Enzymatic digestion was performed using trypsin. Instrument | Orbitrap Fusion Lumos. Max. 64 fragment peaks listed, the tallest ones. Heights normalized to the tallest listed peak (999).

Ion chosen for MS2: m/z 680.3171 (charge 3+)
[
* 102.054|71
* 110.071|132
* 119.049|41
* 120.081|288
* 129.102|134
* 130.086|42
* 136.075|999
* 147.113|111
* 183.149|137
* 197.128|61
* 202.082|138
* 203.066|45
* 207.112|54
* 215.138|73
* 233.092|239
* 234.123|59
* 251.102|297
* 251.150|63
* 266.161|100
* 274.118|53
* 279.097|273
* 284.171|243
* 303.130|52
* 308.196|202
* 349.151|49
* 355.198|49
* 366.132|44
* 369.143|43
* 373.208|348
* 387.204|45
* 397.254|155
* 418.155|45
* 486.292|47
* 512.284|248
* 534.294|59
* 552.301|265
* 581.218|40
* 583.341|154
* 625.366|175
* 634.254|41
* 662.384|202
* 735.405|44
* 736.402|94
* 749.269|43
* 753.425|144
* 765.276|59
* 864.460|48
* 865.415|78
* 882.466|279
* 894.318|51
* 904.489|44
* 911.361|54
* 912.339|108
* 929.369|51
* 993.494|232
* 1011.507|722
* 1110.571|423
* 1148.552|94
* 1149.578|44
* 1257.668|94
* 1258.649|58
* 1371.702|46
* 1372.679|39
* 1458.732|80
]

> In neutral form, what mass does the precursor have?
A neutral mass of 2037.929 Da follows from (m/z − 1.00728) × 3.

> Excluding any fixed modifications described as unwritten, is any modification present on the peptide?
No.

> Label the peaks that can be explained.
  102.054 imm. E
  110.071 imm. H
  120.081 imm. F
  129.102 y1-H2O
  130.086 y1-NH3
  136.075 imm. Y
  147.113 y1
  202.082 internal SN
  203.066 internal DS
  251.102 a2
  251.150 internal LH
  266.161 y2-H2O
  279.097 b2
  284.171 y2
  303.130 internal SNT
  349.151 internal SNF
  366.132 b3
  397.254 y3
  418.155 internal DSNT
  512.284 y4
  581.218 b5
  625.366 y5
  735.405 y6-H2O
  736.402 y6-NH3
  753.425 y6
  765.276 b7-NH3
  864.460 y7-H2O
  882.466 y7
  911.361 b8-H2O
  912.339 b8-NH3
  929.369 b8
  993.494 y8-H2O
  1011.507 y8
  1110.571 y9
  1257.668 y10
  1371.702 y11
  1458.732 y12

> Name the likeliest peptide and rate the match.
YDSNTSNFVEEQIDLHK
Certainty: very strong

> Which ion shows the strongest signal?
The signal at m/z 136.075 is annotated imm. Y: the immonium ion of tyrosine.

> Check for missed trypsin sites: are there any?
It has none.